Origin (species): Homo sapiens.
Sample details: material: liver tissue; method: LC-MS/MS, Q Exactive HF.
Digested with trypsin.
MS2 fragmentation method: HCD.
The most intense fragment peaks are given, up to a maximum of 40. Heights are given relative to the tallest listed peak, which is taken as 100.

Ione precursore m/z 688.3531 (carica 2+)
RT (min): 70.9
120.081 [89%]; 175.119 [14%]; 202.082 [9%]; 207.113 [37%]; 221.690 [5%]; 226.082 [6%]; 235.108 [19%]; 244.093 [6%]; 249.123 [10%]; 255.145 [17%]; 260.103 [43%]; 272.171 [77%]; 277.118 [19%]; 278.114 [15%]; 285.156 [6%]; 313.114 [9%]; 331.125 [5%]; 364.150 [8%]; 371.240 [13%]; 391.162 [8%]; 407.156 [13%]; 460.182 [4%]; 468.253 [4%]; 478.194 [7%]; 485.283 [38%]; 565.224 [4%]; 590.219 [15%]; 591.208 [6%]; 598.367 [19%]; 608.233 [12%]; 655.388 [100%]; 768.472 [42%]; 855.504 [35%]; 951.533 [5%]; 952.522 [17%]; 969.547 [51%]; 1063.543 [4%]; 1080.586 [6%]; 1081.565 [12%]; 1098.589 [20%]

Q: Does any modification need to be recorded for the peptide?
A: Yes, this peptide carries carbamylation on the N-terminus.

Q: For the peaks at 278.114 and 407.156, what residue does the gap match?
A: The match is glutamate (E): gap 129.042, residue mass 129.043.

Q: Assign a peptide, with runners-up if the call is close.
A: [Carbamyl]-SFENSLGINVPR
Probability: 0.99

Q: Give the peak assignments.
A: [(120.081, "Imm-F"), (175.119, "y1"), (202.082, "internal-NS"), (226.082, "internal-EN-H2O"), (244.093, "internal-EN"), (249.123, "internal-FE-CO"), (255.145, "y2-NH3"), (260.103, "b2-H2O"), (272.171, "y2"), (277.118, "internal-FE"), (278.114, "b2"), (285.156, "internal-GIN"), (313.114, "internal-ENS-H2O"), (331.125, "internal-ENS"), (371.240, "y3"), (391.162, "internal-FEN"), (407.156, "b3"), (468.253, "y4-NH3"), (478.194, "internal-FENS"), (485.283, "y4"), (590.219, "b5-H2O"), (591.208, "b5-NH3"), (598.367, "y5"), (608.233, "b5"), (655.388, "y6"), (768.472, "y7"), (855.504, "y8"), (951.533, "y9-H2O"), (952.522, "y9-NH3"), (969.547, "y9"), (1080.586, "y10-H2O"), (1081.565, "y10-NH3"), (1098.589, "y10")]

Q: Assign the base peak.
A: Ion: y6. m/z: 655.388. Corresponds to the last 6 residues (GINVPR), charge 1+.

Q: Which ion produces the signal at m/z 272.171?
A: m/z 272.171 is due to y2, that is, the last 2 residues (PR), charge 1+.

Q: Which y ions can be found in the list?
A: y1, y2, y3, y4, y5, y6, y7, y8, y9 and y10.

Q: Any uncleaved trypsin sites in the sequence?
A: No.